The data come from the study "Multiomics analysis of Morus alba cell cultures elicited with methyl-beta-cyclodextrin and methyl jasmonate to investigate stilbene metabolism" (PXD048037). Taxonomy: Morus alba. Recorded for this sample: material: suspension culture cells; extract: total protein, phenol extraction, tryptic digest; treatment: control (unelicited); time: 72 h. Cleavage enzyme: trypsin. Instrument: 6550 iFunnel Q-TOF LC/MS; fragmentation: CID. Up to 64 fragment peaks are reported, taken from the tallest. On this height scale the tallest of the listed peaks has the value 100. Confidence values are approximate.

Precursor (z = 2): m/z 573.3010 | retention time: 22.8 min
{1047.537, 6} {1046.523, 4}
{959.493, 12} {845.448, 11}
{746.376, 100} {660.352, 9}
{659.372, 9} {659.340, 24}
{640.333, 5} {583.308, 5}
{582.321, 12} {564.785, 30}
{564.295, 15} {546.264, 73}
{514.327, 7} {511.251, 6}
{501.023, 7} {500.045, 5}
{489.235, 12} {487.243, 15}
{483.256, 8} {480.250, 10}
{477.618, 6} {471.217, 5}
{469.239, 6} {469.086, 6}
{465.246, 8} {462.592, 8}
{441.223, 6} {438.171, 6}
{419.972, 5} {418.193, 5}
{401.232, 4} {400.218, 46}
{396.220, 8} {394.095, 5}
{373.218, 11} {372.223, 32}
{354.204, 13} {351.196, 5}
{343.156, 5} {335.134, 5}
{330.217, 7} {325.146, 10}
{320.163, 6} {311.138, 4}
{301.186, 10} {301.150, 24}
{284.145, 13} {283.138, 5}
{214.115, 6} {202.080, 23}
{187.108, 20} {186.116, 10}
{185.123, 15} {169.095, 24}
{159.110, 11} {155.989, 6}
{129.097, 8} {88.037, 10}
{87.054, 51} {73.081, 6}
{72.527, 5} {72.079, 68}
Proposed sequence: VSNVSLGANER
Certainty: 0.99
Modifications: none
Formula: C46H80N16O18
Error: +3.3 ppm
Share of listed intensity explained: 67%
From protein: Protein vip1 (L484_017758, W9RDT5)
Position in protein: 18-28
Ion assignments: immonium V = 72.079 | immonium V isotope = 73.081 | immonium N = 87.054 | a2 = 159.110 | b2-H2O = 169.095 | b2 = 187.108 | b3-H2O = 283.138 | b3 = 301.150 | a4 = 372.223 | b4 = 400.218 | b5-H2O = 469.239 | y9 2+ = 480.250 | b5 = 487.243 | y4 = 489.235 | y5 = 546.264 | precursor-H2O 2+ = 564.295 | precursor-NH3 2+ = 564.785 | b6-H2O = 582.321 | b6-NH3 = 583.308 | b7-NH3 = 640.333 | y6 = 659.340 | y7 = 746.376 | y8 = 845.448 | y9 = 959.493 | y10 = 1046.523